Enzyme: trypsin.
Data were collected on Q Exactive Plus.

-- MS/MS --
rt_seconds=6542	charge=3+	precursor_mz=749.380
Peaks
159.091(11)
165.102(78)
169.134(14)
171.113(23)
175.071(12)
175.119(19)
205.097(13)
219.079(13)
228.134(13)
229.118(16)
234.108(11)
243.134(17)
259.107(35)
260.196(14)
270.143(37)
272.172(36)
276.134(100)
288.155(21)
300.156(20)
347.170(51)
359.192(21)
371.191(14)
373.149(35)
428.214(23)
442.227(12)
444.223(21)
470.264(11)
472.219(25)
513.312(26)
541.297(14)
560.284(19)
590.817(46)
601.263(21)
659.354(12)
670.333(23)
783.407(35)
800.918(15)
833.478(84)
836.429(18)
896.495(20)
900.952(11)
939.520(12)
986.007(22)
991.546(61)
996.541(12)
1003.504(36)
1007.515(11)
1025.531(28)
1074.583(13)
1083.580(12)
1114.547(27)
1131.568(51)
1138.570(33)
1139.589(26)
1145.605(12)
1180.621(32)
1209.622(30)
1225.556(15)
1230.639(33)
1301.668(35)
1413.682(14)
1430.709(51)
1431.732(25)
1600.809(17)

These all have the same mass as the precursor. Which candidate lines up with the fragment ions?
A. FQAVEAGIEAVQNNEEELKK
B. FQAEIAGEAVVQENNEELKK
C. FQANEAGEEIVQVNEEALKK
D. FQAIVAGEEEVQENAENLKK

A, which is FQAVEAGIEAVQNNEEELKK. Matching b and y ions: 12 for A, 6 for B, 3 for C and 5 for D.

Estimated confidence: almost certain
Assignments:
- 259.11: b(2)-NH3
- 276.13: b(2)
- 300.16: int(AVE)
- 347.17: b(3)
- 371.19: int(AVEA)
- 428.21: int(QAVE)
- 800.92: y(14) 2+
- 836.43: y(15) 2+
- 900.95: y(16) 2+
- 986.01: y(18) 2+
- 1003.50: y(8)
- 1114.55: y(9)-NH3
- 1131.57: y(9)
- 1230.64: y(10)
- 1301.67: y(11)
- 1413.68: y(12)-NH3
- 1430.71: y(12)
- 1600.81: y(14)